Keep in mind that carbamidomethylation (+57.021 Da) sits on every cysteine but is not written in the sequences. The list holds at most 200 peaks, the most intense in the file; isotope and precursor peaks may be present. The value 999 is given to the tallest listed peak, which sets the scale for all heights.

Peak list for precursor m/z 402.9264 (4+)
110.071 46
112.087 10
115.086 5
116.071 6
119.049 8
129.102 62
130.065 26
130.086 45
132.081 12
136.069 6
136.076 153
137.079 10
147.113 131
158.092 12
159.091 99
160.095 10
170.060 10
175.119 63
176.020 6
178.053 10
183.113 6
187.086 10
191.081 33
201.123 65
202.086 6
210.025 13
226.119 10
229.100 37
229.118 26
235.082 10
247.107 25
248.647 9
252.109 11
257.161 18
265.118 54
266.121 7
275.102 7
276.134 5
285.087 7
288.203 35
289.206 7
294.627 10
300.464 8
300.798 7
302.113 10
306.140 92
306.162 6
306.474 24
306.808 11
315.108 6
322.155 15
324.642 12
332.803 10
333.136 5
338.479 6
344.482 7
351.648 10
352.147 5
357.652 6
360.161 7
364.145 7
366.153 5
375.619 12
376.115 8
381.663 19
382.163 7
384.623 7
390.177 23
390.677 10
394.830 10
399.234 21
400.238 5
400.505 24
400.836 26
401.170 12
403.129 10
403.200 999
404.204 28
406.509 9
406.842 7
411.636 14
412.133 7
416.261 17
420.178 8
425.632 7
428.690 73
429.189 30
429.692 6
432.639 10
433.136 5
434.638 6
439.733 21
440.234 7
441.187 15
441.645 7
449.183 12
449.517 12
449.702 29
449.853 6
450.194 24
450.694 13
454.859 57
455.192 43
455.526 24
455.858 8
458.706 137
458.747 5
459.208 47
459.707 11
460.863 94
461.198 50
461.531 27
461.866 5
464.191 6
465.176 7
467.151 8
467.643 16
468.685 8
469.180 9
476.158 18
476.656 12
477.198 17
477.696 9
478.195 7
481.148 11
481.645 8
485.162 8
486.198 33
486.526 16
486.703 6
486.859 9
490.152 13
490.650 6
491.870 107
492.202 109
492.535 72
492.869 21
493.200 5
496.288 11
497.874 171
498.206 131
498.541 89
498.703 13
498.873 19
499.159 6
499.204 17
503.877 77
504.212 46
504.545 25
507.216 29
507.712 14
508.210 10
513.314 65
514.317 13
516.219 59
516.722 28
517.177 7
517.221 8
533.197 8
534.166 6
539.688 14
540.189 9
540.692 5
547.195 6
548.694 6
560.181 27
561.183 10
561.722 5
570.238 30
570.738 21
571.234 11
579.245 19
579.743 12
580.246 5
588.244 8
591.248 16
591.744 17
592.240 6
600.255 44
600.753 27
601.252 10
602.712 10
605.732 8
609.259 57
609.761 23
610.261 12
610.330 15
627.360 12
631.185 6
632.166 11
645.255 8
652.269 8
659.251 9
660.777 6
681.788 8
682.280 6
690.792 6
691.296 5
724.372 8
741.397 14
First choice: VEYWDHNNPQIR, carrying a calcium ion in place of two protons (+37.947 Da) at an undetermined site
Reliability: 90%
Observed mass: 1607.676 Da
Fragment ions: y1 = 175.119, y2 = 288.203, y3 = 416.261, y4 = 513.314, y4 2+ = 257.161, y5 = 627.360, y6 = 741.397, y7 2+ = 439.733, y8 2+ = 516.219, y8 3+ = 344.482, y9 2+ = 609.259, y9 3+ = 406.509, y10 2+ = 690.792, y10 3+ = 460.863, y11 3+ = 503.877, b2 = 229.118, b8 2+ = 548.694, y1-NH3 = 158.092, y3-NH3 = 399.234, y4-NH3 = 496.288, y4-NH3 2+ = 248.647, y5-NH3 = 610.330, y6-NH3 = 724.372, y8-H2O 2+ = 507.216, y9-H2O 2+ = 600.255, y10-H2O 2+ = 681.788, y10-NH3 2+ = 682.280, b8-H2O 2+ = 539.688, a2 = 201.123, internal-HNN = 366.153, internal-EYWD(ca) = 632.166, immonium H = 110.071, immonium R-NH3 = 112.087, immonium Y = 136.076, immonium W = 159.091, immonium Y isotope = 137.079, immonium W isotope = 160.095, y2 isotope = 289.206, y3-NH3 isotope = 400.238, y9 3+ isotope = 406.842, y7 2+ isotope = 440.234, y10 3+ isotope = 461.198, y10 3+ 2nd isotope = 461.531, y10 3+ 3rd isotope = 461.866, y11 3+ isotope = 504.212, y11 3+ 2nd isotope = 504.545, y4 isotope = 514.317, y8 2+ isotope = 516.722, y8 2+ 2nd isotope = 517.221, b8-H2O 2+ isotope = 540.189, b8-H2O 2+ 2nd isotope = 540.692, y9-H2O 2+ isotope = 600.753, y9-H2O 2+ 2nd isotope = 601.252, y9 2+ isotope = 609.761, y9 2+ 2nd isotope = 610.261, y10 2+ isotope = 691.296

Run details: Experimental condition: organism: Brassica napus; material: rapeseed protein isolate; extract: alkaline extraction, acid precipitation, soluble at pH 7.2, ultrafiltration 3 kDa. Proteolytic enzyme: trypsin. Acquisition: HCD on Orbitrap Exploris 480.